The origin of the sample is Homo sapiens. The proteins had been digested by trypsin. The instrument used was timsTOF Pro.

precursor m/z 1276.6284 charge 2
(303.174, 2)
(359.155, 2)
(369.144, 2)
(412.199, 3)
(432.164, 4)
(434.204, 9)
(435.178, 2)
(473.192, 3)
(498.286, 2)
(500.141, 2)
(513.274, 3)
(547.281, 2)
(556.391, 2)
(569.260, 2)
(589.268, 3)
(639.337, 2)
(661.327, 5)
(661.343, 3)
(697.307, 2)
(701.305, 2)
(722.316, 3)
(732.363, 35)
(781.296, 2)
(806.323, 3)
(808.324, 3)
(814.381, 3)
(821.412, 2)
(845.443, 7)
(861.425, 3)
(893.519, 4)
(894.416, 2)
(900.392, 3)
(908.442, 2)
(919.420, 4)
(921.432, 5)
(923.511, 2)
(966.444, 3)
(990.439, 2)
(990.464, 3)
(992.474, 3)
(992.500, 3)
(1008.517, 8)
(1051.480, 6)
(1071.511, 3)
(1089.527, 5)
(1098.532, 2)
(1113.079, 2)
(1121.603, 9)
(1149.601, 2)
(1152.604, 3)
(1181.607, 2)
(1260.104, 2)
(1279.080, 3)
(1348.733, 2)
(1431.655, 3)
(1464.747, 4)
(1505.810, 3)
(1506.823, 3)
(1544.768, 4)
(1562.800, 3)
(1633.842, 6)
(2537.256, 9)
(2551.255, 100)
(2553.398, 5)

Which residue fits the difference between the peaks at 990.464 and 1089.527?
That is a gap of 99.063, so it matches valine (V) (residue mass 99.068).

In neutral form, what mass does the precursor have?
That works out to 2551.242 Da: (m/z − 1.00728) × 2.

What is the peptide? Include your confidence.
1. DGSTATC(pam)VLAVDNILYIANLGDSR [99%]

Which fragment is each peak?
{"432.164": "b5+", "434.204": "y4+", "547.281": "y5+", "661.327": "y6+", "732.363": "y7+", "806.323": "b8+", "845.443": "y8+", "919.420": "b9+", "923.511": "y17++", "990.464": "b10+", "1008.517": "y9+", "1071.511": "b11-H2O+", "1089.527": "b11+", "1121.603": "y10+", "1181.607": "y22-H2O++", "1348.733": "y12+", "1431.655": "b14+", "1544.768": "b15+", "1562.800": "y14+", "1633.842": "y15+"}

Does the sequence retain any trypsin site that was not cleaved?
There are none.